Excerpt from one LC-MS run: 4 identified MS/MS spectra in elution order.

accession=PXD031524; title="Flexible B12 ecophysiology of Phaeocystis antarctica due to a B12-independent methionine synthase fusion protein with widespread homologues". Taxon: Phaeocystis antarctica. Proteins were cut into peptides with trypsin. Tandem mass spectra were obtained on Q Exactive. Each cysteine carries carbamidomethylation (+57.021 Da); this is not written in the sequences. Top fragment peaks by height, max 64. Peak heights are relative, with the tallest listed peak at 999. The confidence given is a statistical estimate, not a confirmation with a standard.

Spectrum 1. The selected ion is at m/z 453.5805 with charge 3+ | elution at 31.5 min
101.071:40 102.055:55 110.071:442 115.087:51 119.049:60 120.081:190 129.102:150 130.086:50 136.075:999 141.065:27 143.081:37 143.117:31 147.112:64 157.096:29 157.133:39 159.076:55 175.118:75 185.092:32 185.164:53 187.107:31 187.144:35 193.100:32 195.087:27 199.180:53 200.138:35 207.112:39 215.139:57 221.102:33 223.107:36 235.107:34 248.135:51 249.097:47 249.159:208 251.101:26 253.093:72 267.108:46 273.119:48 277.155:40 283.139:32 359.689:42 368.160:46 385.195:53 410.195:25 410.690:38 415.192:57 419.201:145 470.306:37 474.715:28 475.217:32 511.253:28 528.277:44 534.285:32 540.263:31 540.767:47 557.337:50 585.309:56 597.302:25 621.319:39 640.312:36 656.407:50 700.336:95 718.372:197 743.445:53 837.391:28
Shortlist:
1) AASANIIPSSTGAAK - 90%
Intensity explained: 18%
Annotated peaks: 115.087 -> a2, 129.102 -> y1-H2O, 130.086 -> y1-NH3, 143.081 -> b2, 147.112 -> y1, 200.138 -> y2-H2O, 283.139 -> b4-H2O, 359.689 -> y8++, 415.192 -> b5, 511.253 -> b6-NH3, 528.277 -> b6, 534.285 -> y6, 621.319 -> y7, 718.372 -> y8

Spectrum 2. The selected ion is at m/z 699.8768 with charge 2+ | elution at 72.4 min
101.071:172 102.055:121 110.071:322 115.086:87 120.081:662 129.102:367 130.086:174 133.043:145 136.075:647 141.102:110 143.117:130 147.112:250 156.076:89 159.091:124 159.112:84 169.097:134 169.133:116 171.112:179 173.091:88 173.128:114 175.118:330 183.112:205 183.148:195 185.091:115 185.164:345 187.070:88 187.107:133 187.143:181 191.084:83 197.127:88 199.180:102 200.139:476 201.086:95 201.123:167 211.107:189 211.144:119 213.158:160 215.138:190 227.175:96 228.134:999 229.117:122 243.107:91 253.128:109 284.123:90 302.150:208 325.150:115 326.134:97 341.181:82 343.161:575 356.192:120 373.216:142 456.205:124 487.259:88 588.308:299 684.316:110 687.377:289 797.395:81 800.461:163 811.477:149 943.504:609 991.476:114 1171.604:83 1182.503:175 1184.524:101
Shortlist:
1) NLDIPSGVDVEIK - 90%
Intensity explained: 33%
Annotated peaks: 102.055 -> immonium E, 129.102 -> y1-H2O, 130.086 -> y1-NH3, 147.112 -> y1, 200.139 -> a2, 211.107 -> b2-NH3, 228.134 -> b2, 325.150 -> b3-H2O, 326.134 -> b3-NH3, 341.181 -> PSGV internal, 343.161 -> b3, 456.205 -> PSGVD internal, 943.504 -> y9

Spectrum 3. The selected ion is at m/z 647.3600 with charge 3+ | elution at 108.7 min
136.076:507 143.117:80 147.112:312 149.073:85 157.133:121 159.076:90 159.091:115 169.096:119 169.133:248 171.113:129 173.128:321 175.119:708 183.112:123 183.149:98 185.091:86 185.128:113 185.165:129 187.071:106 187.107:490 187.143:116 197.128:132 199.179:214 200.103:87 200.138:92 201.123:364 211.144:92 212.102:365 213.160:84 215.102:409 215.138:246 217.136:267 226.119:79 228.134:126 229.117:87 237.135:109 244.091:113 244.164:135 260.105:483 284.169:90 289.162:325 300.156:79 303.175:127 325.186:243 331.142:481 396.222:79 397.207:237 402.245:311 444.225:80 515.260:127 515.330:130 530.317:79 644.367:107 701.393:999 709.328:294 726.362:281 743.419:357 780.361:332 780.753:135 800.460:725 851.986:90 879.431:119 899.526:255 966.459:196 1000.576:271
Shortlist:
1) MQAIAPNLTTVVGELVGAR - 99%
Intensity explained: 42%
Annotated peaks: 175.119 -> y1, 228.134 -> VGA internal, 260.105 -> b2, 300.156 -> GEL internal, 303.175 -> y3, 325.186 -> PNL internal, 331.142 -> b3, 396.222 -> IAPN internal, 402.245 -> y4, 444.225 -> b4, 515.260 -> b5, 515.330 -> y5, 644.367 -> y6, 701.393 -> y7, 709.328 -> b7-NH3, 726.362 -> b7, 800.460 -> y8, 899.526 -> y9, 1000.576 -> y10

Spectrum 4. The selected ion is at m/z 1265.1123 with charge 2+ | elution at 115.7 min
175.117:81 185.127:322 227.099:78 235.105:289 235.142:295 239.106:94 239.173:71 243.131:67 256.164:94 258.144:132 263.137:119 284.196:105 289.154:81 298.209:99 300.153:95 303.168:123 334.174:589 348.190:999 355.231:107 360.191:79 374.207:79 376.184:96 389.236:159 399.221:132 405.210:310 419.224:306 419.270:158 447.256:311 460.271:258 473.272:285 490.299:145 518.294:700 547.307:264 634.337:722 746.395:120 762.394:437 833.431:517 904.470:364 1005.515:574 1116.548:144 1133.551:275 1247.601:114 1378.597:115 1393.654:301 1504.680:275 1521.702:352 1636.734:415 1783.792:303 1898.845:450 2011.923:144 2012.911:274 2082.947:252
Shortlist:
1) LAYVALDFDQEMQTAAQSSALEK - 99%
Intensity explained: 84%
Annotated peaks: 185.127 -> b2, 235.105 -> AY internal, 235.142 -> YV-CO internal, 243.131 -> LE internal, 258.144 -> y2-H2O, 263.137 -> YV internal, 284.196 -> VAL internal, 300.153 -> ALD internal, 334.174 -> AYV internal, 348.190 -> b3, 376.184 -> LDF internal, 389.236 -> y3, 399.221 -> VALD internal, 405.210 -> AYVA internal, 447.256 -> b4, 460.271 -> y4, 490.299 -> a5, 518.294 -> b5, 547.307 -> y5, 634.337 -> y6, 746.395 -> b7, 762.394 -> y7, 833.431 -> y8, 904.470 -> y9, 1005.515 -> y10, 1116.548 -> y11-NH3, 1247.601 -> b11-H2O, 1393.654 -> y13, 1504.680 -> y14-NH3, 1521.702 -> y14, 1636.734 -> y15, 1783.792 -> y16, 1898.845 -> y17, 2011.923 -> y18, 2012.911 -> y18 iso1, 2082.947 -> y19